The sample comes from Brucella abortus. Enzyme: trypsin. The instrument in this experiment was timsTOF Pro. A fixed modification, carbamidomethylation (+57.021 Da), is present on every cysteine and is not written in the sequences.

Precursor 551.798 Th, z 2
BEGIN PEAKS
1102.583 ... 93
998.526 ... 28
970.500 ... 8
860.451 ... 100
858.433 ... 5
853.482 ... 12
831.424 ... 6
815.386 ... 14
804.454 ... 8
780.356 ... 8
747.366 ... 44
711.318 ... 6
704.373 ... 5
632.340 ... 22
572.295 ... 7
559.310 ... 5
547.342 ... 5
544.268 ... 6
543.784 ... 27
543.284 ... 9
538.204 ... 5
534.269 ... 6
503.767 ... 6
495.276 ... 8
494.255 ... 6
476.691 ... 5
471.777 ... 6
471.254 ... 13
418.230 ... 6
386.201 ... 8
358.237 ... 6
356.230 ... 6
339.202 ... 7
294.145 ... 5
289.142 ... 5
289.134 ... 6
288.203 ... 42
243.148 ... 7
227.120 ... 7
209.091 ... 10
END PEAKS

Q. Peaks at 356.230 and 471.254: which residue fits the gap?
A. Gap 115.024: aspartate (D), residue mass 115.027.

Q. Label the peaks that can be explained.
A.
y2	288.203
y5	632.340
y6	747.366
y7	860.451
b2	243.148
b3	356.230
b4	471.254
b5	572.295
b7	815.386
y3-NH3	386.201
b3-NH3	339.202
precursor-NH3 2+	543.284
precursor	1102.583

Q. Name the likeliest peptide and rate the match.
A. {"NKLDTQDIR": "99%"}

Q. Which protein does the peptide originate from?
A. 25 kDa outer-membrane immunogenic protein (omp25, Q44664), residues 198 to 206.